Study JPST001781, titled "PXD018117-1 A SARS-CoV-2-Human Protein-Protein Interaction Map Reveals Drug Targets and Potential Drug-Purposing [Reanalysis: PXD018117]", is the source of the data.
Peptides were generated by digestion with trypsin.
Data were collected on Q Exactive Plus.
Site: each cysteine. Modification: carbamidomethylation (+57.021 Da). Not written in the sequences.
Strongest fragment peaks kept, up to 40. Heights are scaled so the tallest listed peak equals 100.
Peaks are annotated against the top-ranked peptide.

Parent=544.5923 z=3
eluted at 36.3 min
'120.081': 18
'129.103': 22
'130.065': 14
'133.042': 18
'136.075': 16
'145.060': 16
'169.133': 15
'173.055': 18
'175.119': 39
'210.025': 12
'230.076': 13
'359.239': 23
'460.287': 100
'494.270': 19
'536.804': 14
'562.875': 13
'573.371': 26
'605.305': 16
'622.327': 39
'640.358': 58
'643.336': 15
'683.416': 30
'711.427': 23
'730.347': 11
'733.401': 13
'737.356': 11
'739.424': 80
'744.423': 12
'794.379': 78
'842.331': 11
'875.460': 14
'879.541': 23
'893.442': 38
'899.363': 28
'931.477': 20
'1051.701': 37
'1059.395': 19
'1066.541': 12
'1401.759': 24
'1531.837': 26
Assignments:
y1 175.119
y3 359.239
y4 460.287
y5 573.371
y6 733.401
y9 1066.541
b2 173.055
b3 230.076
b9 899.363
b10 1059.395
a2 145.060
Imm-F 120.081
Imm-C(cam) 133.042
Call: DGGAQHFADCITAIR (prob. 99%)
Mass error: +1.8 ppm
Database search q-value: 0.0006
Residues whose order the peaks leave open: D1-G2, A4-H6, F7-D9, A13-I14